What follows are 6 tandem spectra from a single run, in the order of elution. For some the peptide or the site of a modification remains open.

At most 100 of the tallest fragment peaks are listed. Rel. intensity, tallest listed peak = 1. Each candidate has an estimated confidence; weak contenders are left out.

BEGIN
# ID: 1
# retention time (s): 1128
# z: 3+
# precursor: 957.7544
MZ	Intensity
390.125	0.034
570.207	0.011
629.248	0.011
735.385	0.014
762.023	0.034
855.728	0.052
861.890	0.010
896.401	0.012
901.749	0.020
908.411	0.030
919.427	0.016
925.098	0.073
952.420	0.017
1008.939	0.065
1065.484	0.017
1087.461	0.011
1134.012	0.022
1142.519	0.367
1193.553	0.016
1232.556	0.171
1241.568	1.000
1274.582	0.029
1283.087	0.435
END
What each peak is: y17 = 1087.46; y23++ = 861.89; y25++ +YM = 1008.94; y26++ +I = 1065.48; y28++ +PG = 1142.52; y30++ +PT = 1241.57; y28-NH3++ = 1134.01; y30-H2O++ = 1232.56; y31-H3PO4++ = 1283.09; b5-H2O = 570.21; prec-H3PO4+++ = 925.10
Sequence: AHT[Phospho]PTPGIYMGRPTHSGGGGGGGGGGGGGGGGR [0.40] / AHTPT[Phospho]PGIYMGRPTHSGGGGGGGGGGGGGGGGR [0.15] / other [0.45]
The fragments leave the site open.
Neutral mass: 2870.241 Da

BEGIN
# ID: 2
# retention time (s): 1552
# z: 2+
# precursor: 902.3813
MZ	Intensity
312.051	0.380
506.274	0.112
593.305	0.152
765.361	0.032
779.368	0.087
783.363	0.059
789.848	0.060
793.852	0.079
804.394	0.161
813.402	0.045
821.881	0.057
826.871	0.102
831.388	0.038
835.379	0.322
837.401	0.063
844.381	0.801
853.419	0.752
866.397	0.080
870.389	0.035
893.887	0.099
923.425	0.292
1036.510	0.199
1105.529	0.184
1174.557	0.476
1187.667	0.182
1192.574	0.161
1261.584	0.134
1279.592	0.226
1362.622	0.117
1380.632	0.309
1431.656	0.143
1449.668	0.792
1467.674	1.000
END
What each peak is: y4 = 506.27; y5 +S = 593.31; y7 +GE = 779.37; y8 +S = 866.40; y9 +G = 923.43; y10 +L = 1036.51; y11-H3PO4 = 1105.53; y12-H3PO4 = 1192.57; y13-H3PO4 = 1279.59; y14-H3PO4 = 1380.63; y15-H3PO4 = 1467.67; b8-H3PO4 = 783.36
Sequence: THSTSSS[Phospho]LGSGESPFSR [0.85] / THSTSS[Phospho]SLGSGESPFSR [0.10]
The fragments leave the site open.
Modifications: phosphorylation on S7; Calculated monoisotopic mass: 1802.7472 Da; Error: +0.4 ppm; Taxon: Homo sapiens; Neutral mass: 1802.748 Da

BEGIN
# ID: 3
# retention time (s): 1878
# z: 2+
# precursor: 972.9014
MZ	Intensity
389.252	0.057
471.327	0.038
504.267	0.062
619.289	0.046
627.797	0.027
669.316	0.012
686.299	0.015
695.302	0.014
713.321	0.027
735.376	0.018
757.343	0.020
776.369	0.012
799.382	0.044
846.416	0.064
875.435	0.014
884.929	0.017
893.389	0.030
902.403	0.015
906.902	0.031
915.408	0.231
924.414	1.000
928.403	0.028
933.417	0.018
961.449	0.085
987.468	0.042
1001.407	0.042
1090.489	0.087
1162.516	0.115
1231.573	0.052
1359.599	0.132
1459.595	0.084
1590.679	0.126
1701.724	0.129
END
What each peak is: y4 = 504.27; y5 +D = 619.29; y7 +NL = 846.42; y8 +D = 961.45; y9 +E = 1090.49; y12-H3PO4 = 1359.60; b6-H3PO4 = 686.30; b7-H3PO4 = 757.34; b9-H3PO4 = 1001.41
Sequence: KETES[Phospho]EAEDNLDDLEK [0.75] / KET[Phospho]ESEAEDNLDDLEK [0.15]
The fragments leave the site open.
Taxon: Homo sapiens; Neutral mass: 1943.788 Da

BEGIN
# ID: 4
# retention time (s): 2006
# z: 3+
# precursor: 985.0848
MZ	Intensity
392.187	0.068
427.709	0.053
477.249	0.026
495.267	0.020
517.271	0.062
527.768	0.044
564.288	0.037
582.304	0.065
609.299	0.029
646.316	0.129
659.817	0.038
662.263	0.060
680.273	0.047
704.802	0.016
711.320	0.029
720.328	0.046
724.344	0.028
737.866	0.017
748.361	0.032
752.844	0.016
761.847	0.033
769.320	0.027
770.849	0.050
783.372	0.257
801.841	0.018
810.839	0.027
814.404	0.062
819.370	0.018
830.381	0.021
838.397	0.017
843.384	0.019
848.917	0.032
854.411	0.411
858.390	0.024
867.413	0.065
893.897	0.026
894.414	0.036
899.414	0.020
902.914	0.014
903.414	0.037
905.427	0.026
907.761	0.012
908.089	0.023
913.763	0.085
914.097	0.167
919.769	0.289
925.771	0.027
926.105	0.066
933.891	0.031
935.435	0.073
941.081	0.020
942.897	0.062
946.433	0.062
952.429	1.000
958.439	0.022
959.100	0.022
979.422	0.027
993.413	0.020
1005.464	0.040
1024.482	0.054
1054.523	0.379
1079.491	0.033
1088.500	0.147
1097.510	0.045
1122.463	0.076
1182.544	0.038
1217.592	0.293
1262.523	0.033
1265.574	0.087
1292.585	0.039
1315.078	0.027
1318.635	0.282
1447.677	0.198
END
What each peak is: y4 = 517.27; y5 +E = 646.32; y6 +H = 783.37; y6++ = 392.19; y7 +A = 854.41; y7++ = 427.71; y8++ +V = 477.25; y9 +T = 1054.52; y9++ = 527.77; y10 +Y = 1217.59; y10++ = 609.30; y11 +T = 1318.64; y11++ = 659.82; y12 +E = 1447.68; y12++ = 724.34; y15++ +GTQ = 867.41; y17++ +FE = 1005.46; b6 = 680.27; y14-NH3++ = 830.38; y15-H2O++ = 858.39; y19-H3PO4++ = 1088.50; y21-H2O++ = 1262.52; b5-H2O = 495.27; b6-H3PO4 = 582.30; b6-H2O = 662.26; b9-H3PO4 = 993.41; b10-H3PO4 = 1122.46; b13-H3PO4++ = 704.80; b14-H3PO4++ = 769.32; prec-H3PO4+++ = 952.43; prec-NH3+++ = 979.42
Sequence: RAPSTS[Phospho]PS[Phospho]FEGTQETYTVAHEENVR [0.50] / RAPS[Phospho]TSPS[Phospho]FEGTQETYTVAHEENVR [0.40] / RAPS[Phospho]TS[Phospho]PSFEGTQETYTVAHEENVR [0.05]
The fragments leave the site open.
Taxon: Homo sapiens; Neutral mass: 2952.233 Da

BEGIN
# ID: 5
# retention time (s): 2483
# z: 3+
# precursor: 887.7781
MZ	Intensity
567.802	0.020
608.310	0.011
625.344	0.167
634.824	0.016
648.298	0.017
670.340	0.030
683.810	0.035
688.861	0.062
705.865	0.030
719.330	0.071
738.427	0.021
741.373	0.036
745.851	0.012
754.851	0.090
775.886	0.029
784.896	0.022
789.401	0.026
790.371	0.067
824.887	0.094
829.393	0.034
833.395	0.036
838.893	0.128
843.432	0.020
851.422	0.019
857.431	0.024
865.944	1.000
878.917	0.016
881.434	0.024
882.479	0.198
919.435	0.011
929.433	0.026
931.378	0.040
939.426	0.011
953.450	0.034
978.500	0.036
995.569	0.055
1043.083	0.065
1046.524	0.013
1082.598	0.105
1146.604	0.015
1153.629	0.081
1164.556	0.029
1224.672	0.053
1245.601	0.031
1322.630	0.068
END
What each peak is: y7 = 625.34; y8 +L = 738.43; y10 +GS = 882.48; y11 +L = 995.57; y12 +S = 1082.60; y13 +A = 1153.63; y14 +A = 1224.67; y23++ = 1043.08; b8 = 931.38; b12++ = 648.30; b13++ +A = 683.81; b14++ +A = 719.33; b15++ +A = 754.85; b16++ +A = 790.37; y7-NH3 = 608.31; b8-H3PO4 = 833.40; b13-H3PO4++ = 634.82; b14-H3PO4++ = 670.34; b15-H3PO4++ = 705.87; b15-H2O++ = 745.85; b16-H3PO4++ = 741.37; b17-H3PO4++ = 784.90; b17-H2O++ = 824.89; b18-H2O++ = 881.43; b20-H2O++ = 953.45; b25-NH3++ = 1164.56
Sequence: GSQHS[Phospho]PTRPPVAAAAASLGSLPGPGAAR [0.75] / GS[Phospho]QHSPTRPPVAAAAASLGSLPGPGAAR [0.15]
The fragments leave the site open.
Taxon: Homo sapiens; Neutral mass: 2660.312 Da

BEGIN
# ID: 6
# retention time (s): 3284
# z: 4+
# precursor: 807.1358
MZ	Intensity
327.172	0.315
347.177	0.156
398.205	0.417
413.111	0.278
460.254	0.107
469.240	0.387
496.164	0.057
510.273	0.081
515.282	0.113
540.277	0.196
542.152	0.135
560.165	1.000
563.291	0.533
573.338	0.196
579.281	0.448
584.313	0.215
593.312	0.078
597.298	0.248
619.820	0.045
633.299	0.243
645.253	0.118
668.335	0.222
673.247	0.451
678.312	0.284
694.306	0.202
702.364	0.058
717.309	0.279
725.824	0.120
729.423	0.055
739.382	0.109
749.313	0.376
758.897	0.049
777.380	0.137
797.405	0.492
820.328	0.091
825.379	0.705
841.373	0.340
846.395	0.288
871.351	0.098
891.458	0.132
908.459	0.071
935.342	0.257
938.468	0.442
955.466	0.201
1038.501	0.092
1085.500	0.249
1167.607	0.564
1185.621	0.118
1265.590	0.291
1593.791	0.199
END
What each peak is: y4 = 460.25; y5 +L = 573.34; y7 +GV = 729.42; y12 = 1265.59; y12++ = 633.30; y15++ +GGA = 725.82; y18++ +PGS = 846.40; b4 = 327.17; b5 +A = 398.21; b6 +A = 469.24; b7 +A = 540.28; b8 +G = 597.30; b9 +A = 668.34; b10 +A = 739.38; y12-H3PO4 = 1167.61; y12-H3PO4++ = 584.31; y13-H3PO4++ = 619.82; y18-H3PO4 = 1593.79; y18-H3PO4++ = 797.41; b8-H2O = 579.28
Sequence: [Acetyl]-AAAAAAAGAAGSAAPAAAAGAPGSGGAPSGS[Phospho]QGVLIGDR [0.75] / [Acetyl]-AAAAAAAGAAGSAAPAAAAGAPGSGGAPS[Phospho]GSQGVLIGDR [0.15]
The fragments leave the site open.
Taxon: Homo sapiens; Neutral mass: 3224.514 Da

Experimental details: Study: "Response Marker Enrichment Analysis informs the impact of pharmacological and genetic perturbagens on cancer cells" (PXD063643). Sample organism: Homo sapiens. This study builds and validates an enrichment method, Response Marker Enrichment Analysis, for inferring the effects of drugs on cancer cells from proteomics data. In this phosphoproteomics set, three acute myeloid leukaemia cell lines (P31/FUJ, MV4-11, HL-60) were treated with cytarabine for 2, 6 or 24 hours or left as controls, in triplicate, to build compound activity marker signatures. Recorded for this sample: strain: P31/FUJ; material: acute myeloid leukaemia cell line cells; health: acute myeloid leukaemia; treatment: cytarabine; dose: 2 µM; time: 6 h; extract: phosphopeptide enrichment (TiO2). Proteins were proteolysed with trypsin. The instrument in this experiment was Q Exactive.